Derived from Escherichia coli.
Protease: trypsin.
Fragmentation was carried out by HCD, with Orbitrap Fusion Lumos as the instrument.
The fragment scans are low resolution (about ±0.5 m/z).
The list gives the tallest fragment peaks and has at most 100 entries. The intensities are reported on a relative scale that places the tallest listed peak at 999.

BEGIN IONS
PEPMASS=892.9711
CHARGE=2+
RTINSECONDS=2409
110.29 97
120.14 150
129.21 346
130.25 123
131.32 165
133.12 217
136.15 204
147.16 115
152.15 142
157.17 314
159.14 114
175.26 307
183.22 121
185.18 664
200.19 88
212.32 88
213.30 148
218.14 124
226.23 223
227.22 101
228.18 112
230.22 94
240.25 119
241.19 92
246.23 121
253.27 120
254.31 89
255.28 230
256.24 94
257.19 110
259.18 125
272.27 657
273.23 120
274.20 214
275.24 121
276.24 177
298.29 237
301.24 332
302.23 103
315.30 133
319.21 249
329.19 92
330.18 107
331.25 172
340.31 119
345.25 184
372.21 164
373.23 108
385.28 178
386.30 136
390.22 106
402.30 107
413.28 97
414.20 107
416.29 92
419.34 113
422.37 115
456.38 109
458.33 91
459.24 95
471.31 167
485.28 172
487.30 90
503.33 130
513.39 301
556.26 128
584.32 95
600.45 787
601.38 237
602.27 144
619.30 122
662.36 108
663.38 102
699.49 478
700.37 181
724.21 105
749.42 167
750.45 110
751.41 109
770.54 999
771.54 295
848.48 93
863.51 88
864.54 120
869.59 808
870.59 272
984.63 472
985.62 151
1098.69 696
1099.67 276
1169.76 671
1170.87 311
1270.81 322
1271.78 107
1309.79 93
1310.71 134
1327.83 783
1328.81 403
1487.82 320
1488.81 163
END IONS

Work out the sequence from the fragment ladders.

The 2+ precursor at m/z 892.9711 corresponds to a neutral mass of 1783.928 Da.

y ladder (C-terminus first), start = water + proton (19.018):
y1 175.26: +156.24 = R
y2 272.27: +97.01 = P
y3 385.28: +113.01 = L/I
y4 456.38: +71.10 = A
y5 513.39: +57.01 = G
y6 600.45: +87.06 = S
y7 699.49: +99.04 = V
y8 770.54: +71.05 = A
y9 869.59: +99.05 = V
y10 984.63: +115.04 = D
y11 1098.69: +114.06 = N
y12 1169.76: +71.07 = A
y13 1270.81: +101.05 = T
y14 1327.83: +57.02 = G
y15 1487.82: +159.99 = C(+57.02)
What is left from the last y ion to MH+: 297.11 = maybe C(+57.02) + H; order not shown

Series: b; read from: N-terminus; start: a proton (1.007):
b2 185.18: +184.17 = maybe A + L/I, or P + S; order not shown
b3 298.29: +113.11 = L/I
b4 458.33: +160.04 = C(+57.02)

Combined: {184.17}LC(+57.02)GTANDVAVSGALPR. These steps give only the mass of each gap. L is written for L/I.

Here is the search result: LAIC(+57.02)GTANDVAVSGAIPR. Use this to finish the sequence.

184.17 Da is LA, whose residues add up to 184.121.
Whole peptide: calculated 1783.925 Da, measured 1783.928.

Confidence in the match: very strong
Annotation:
157.17: a_2 or y_1-H2O
175.26: y_1
185.18: b_2
255.28: y_2-NH3
272.27: y_2
298.29: b_3
385.28: y_3
456.38: y_4
458.33: b_4
487.30: a_5
513.39: y_5
600.45: y_6
601.38: y_6 iso1
699.49: y_7
700.37: y_7 iso1
770.54: y_8
771.54: y_8 iso1
869.59: y_9
870.59: y_9 iso1
984.63: y_10
985.62: y_10 iso1
1098.69: y_11
1099.67: y_11 iso1
1169.76: y_12
1170.87: y_12 iso1
1270.81: y_13
1271.78: y_13 iso1
1309.79: y_14-H2O
1327.83: y_14
1328.81: y_14 iso1
1487.82: y_15
1488.81: y_15 iso1